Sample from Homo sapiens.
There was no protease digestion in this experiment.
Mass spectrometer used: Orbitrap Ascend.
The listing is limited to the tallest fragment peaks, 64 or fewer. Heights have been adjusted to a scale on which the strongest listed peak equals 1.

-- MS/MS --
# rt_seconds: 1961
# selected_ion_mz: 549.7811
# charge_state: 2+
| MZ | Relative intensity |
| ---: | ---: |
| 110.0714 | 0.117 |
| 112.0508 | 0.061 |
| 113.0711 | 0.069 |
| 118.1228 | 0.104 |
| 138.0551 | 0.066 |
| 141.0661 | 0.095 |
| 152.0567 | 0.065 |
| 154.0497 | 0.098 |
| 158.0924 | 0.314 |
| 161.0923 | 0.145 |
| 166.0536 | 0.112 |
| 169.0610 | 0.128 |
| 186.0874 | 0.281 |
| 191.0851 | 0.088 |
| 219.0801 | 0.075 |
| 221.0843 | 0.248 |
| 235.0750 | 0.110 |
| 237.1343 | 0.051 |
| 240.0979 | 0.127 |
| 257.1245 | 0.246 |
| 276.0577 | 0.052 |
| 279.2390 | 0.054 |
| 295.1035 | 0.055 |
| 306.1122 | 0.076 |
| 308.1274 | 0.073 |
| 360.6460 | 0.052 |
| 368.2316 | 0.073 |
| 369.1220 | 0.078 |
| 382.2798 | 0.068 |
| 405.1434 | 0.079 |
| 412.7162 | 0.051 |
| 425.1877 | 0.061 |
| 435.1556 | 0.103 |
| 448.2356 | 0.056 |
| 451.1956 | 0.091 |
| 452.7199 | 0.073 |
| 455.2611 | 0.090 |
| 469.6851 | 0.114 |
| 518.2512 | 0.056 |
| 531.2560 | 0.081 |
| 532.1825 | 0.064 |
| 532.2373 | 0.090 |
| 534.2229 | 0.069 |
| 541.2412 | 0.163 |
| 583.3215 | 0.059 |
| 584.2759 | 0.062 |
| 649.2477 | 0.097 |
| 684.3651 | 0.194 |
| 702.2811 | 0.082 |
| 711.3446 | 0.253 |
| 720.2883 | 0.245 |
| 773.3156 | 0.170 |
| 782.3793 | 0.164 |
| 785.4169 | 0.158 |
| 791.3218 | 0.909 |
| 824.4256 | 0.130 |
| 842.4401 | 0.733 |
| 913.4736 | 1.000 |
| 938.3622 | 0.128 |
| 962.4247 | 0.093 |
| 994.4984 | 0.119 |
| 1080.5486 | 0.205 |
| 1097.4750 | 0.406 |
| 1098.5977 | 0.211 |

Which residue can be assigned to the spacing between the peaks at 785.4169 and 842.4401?
Gap of 57.0232 observed, consistent with residue mass 57.0215 for glycine (G).

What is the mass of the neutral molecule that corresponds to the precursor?
The value is 1097.548 Da, the product of (m/z − 1.00728) and 2.

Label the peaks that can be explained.
368.2316 -> y3, 455.2611 -> y4, 583.3215 -> y5, 684.3651 -> y6, 785.4169 -> y7, 842.4401 -> y8, 913.4736 -> y9, 186.0874 -> b2, 257.1245 -> b3, 824.4256 -> y8-H2O, 412.7162 -> y8-H2O++, 448.2356 -> y9-H2O++, 169.0610 -> b2-NH3, 240.0979 -> b3-NH3, 158.0924 -> a2, 110.0714 -> imm(H)

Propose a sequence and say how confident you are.
NAAGTTQSHVL - 0.99

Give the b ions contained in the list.
b2 and b3.

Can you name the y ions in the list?
y3, y4, y5, y6, y7, y8 and y9.

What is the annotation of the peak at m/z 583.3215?
m/z 583.3215 = y5; the last 5 residues (QSHVL), charge 1+.

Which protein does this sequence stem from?
Basement membrane-specific heparan sulfate proteoglycan core protein (HSPG2, P98160), residues 3559 to 3569.